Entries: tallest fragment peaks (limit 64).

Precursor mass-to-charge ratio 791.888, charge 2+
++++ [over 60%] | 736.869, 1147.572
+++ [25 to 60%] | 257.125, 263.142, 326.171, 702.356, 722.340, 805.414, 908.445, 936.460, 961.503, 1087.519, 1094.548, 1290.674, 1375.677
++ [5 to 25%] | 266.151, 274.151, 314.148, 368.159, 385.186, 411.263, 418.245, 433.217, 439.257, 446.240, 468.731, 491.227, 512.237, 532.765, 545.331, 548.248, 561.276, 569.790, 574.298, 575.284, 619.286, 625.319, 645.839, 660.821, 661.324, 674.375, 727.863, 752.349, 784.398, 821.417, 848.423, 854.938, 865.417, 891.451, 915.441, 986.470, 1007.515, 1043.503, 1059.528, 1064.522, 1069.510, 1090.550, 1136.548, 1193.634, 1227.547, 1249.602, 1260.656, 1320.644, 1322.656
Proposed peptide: LAGGFQQYAQGQAML
Estimated probability: 0.90
Modifications: none
Calculated monoisotopic mass: 1581.7610 Da
Intensity explained: 15%
Bond coverage: 8 of 14
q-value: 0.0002
Protein: Antifreeze protein (MXAN_5582, Q1D0V2)
Protein's organism: Myxococcus xanthus
Precursor neutral mass: 1581.761 Da
Termini: one end was not made by the enzyme
What each peak is: 263.142 y2, 418.245 a5, 446.240 b5, 574.298 b6, 702.356 b7, 865.417 b8, 936.460 b9, 1064.522 b10, 1249.602 b12, 1320.644 b13

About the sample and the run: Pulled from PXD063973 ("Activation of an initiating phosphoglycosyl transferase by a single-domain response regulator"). Species: Myxococcus xanthus DK 1622. Conditions of this sample: strain: DK1622 background; material: cells. Digestion enzyme: trypsin. Fragmentation: HCD; instrument: Orbitrap Exploris 480.